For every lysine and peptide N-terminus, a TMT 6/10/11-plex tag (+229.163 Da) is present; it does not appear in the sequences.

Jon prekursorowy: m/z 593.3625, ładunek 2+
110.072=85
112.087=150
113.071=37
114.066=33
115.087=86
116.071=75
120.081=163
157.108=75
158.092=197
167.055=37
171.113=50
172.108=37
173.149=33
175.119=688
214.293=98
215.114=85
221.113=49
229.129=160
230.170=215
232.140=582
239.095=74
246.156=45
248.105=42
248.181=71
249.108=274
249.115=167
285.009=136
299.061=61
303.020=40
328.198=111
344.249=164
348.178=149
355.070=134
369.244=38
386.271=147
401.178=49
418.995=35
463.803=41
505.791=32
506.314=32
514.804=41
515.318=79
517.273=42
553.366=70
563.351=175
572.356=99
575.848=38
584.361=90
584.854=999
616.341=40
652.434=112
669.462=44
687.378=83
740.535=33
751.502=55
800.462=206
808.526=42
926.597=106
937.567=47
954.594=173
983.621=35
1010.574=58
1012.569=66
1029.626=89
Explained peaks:
175.119	y1 +R
232.140	y2 +G
517.273	y5 +VGE
616.341	y6 +V
687.378	y7 +A
800.462	y8 +I
386.271	b1 +R
669.462	b4 +IAV
954.594	b7 +VGE
506.314	b8^2 +G
157.108	y1-18
158.092	y1-17
215.114	y2-17
401.178	y4-17
553.366	b3-17
652.434	b4-17
751.502	b5-17
808.526	b6-17
937.567	b7-17
926.597	a7
584.361	precursor-18^2
584.854	precursor-17^2
171.113	internal AV
112.087	immonium R-17
230.170	tag ion
Candidate peptides:
* RIAVVGEGR	0.99
PTMs: only the fixed ones | Calculated monoisotopic mass: 1184.7192 Da | Mass error: -7.4 ppm | Share of listed intensity explained: 58% | Cleavages seen: 6 of 8 | From protein: WD repeat-containing protein 1 (WDR1, F6Z8W0) | Location: 116-124 | Neutral mass: 1184.710 Da | Residues whose order the peaks leave open: V5-E7

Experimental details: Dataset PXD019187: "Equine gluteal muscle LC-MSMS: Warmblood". Organism(s): Equus caballus. The study asks which molecular changes drive myofibrillar myopathy (MFM) in Warmblood horses. Gluteus medius biopsies from 5 MFM and 4 control Warmblood horses were profiled by TMT10 quantitative proteomics alongside a separate mRNA-seq dataset. Conditions of this sample: strain: Warmblood; material: gluteus medius muscle; mixed groups: myofibrillar myopathy and control horses in one TMT10 set; extract: RIPA buffer protein extract, tryptic peptides. Protease for the digest: trypsin. Instrument of acquisition: Q Exactive HF.